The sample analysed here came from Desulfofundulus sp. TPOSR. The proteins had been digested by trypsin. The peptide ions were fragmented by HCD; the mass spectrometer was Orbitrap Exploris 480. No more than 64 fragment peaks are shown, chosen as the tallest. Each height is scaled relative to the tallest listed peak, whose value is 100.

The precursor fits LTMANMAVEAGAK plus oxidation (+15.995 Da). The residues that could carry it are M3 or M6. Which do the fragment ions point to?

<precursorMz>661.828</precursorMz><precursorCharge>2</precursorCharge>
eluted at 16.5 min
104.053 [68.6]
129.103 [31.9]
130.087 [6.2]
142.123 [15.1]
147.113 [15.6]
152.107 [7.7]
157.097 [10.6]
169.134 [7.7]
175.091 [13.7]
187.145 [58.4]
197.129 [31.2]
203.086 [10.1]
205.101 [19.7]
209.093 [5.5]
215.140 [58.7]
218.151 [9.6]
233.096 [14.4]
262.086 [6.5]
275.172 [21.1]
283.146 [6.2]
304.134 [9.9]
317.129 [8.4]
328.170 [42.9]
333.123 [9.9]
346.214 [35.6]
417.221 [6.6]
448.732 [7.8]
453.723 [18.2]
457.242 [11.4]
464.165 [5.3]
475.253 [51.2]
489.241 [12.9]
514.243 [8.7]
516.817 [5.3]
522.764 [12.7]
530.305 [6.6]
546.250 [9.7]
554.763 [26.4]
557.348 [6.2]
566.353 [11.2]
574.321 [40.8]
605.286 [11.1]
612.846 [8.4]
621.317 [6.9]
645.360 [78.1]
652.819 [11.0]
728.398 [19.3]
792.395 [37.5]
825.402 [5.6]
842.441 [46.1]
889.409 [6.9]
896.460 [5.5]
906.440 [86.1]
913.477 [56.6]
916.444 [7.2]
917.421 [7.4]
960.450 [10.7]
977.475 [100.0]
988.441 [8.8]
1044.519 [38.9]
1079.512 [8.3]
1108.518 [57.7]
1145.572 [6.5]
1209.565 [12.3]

Placement on M6 fits y8 at 792.395, y9 at 906.440 and y10 at 977.475; placement on M3 does not. With the modification at M6, the peptide reads LTMANM[Oxidation]AVEAGAK.

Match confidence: 0.99
Peak annotations:
  147.113 y1 +K
  218.151 y2 +A
  275.172 y3 +G
  346.214 y4 +A
  475.253 y5 +E
  574.321 y6 +V
  645.360 y7 +A
  792.395 y8 +M[Oxidation]
  906.440 y9 +N
  453.723 y9 2+
  977.475 y10 +A
  489.241 y10 2+
  1108.518 y11 +M
  554.763 y11 2+
  1209.565 y12 +T
  605.286 y12 2+
  215.140 b2 +LT
  417.221 b4 +MA
  129.103 y1-H2O
  130.087 y1-NH3
  457.242 y5-H2O
  728.398 y8-CH4SO
  842.441 y9-CH4SO
  889.409 y9-NH3
  913.477 y10-CH4SO
  960.450 y10-NH3
  1044.519 y11-CH4SO
  522.764 y11-CH4SO 2+
  546.250 y11-NH3 2+
  1145.572 y12-CH4SO
  197.129 b2-H2O
  328.170 b3-H2O
  187.145 a2
  652.819 prec-H2O 2+
  175.091 int. MA-CO
  203.086 int. MA
  205.101 int. TM-CO
  233.096 int. TM
  262.086 int. NM[Oxidation]
  304.134 int. TMA
  317.129 int. MAN
  333.123 int. ANM[Oxidation]
  464.165 int. MANM[Oxidation]
  104.053 imm. M